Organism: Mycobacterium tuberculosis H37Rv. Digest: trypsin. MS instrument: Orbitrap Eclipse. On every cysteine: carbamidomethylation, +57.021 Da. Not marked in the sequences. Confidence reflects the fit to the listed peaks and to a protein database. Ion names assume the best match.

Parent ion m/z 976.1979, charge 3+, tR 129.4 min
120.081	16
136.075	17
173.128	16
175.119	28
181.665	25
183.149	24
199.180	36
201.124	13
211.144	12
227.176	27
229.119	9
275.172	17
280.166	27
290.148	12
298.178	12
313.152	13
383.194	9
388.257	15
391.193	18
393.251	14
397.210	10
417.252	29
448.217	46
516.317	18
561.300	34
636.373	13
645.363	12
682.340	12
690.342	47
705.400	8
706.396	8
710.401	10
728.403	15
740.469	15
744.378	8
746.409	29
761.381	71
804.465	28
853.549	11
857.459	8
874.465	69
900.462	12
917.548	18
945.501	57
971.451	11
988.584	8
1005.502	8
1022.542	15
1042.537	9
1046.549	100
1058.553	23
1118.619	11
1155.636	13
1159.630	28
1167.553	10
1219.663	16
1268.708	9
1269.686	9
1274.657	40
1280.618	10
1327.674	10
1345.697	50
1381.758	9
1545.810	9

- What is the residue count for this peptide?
  Residues: 27.

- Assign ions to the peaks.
  y1 (175.119), y2 (290.148), y3 (391.193), y4 (448.217), y5 (561.300), y6 (690.342), y7 (761.381), y8 (874.465), y9 (945.501), y10 (1046.549), y11 (1159.630), y12 (1274.657), y13 (1345.697), y15 (1545.810), b2 (227.176), b3 (417.252), b4 (516.317), b5 (645.363), b6 (746.409), b9 (1058.553), b12 (1381.758), y13-H2O (1327.674), b6-H2O (728.403), a2 (199.180), internal LS-CO (173.128), internal PL-CO (183.149), internal LS (201.124), internal PL (211.144), internal VE (229.119), internal PTN (313.152), internal PTNPLL (636.373)

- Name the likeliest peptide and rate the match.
  LIW(kyn)VETPTNPLLSIADITAIAELGTDR
Posterior probability: 90%

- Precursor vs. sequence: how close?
  The m/z calculates to 976.1972, so the error is +0.7 ppm.

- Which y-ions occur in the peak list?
  y1, y2, y3, y4, y5, y6, y7, y8, y9, y10, y11, y12, y13 and y15.

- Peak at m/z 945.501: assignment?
  The m/z 945.501 peak is y9, meaning the last 9 residues (AIAELGTDR), charge 1+.

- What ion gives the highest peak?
  m/z 1046.549 is identified as y10, representing the last 10 residues (TAIAELGTDR), charge 1+.